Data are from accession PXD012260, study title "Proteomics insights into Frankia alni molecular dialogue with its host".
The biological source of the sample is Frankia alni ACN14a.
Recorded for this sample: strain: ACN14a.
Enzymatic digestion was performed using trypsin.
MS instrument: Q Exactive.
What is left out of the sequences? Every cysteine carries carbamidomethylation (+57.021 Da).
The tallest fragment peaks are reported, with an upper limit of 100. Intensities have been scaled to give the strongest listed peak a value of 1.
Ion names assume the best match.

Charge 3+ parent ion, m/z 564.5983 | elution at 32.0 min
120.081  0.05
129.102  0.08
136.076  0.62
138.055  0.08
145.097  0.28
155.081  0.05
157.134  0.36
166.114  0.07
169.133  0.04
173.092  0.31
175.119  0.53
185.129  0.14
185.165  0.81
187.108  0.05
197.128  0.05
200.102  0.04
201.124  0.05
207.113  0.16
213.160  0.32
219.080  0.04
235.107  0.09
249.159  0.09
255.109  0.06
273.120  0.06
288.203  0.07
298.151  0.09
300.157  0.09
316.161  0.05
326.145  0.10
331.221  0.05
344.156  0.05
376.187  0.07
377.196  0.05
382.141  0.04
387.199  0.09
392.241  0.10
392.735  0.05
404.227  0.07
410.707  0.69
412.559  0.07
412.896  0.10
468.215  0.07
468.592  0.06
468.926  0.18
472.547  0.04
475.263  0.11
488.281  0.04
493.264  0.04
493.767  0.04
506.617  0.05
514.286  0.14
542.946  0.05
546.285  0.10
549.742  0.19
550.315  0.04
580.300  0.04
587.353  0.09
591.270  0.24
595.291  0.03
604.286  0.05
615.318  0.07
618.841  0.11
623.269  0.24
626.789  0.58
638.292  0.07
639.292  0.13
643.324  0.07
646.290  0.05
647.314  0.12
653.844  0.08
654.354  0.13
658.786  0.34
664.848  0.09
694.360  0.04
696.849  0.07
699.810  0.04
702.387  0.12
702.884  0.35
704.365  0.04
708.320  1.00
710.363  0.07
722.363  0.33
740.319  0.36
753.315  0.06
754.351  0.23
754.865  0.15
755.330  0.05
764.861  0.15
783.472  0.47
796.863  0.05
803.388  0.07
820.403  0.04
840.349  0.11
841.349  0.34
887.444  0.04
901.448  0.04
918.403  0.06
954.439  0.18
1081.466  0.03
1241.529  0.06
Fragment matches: 175.119 = y1 | 387.199 = y3 | 820.403 = y7 | 410.707 = y7^2 | 468.215 = y8^2 | 623.269 = y10^2 | 658.786 = y11^2 | 740.319 = y12^2 | 796.863 = y13^2 | 213.160 = b2 | 273.120 = y2-NH3 | 803.388 = y7-NH3 | 918.403 = y8-NH3 | 1081.466 = y9-NH3 | 591.270 = y10-CH4SO^2 | 626.789 = y11-CH4SO^2 | 708.320 = y12-CH4SO^2 | 764.861 = y13-CH4SO^2 | 185.165 = a2 | 377.196 = int. GYR | 382.141 = int. YAM(ox) | 136.076 = Imm-Y
Proposed peptides:
* VLYAM(ox)YDGGYRPDR - very strong, 99%
Modified residues: oxidation on M5
Monoisotopic mass: 1690.7773 Da
Error: -2.5 ppm
Intensity explained: 44%
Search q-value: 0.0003
Species: Frankia alni
Measured neutral mass: 1690.773 Da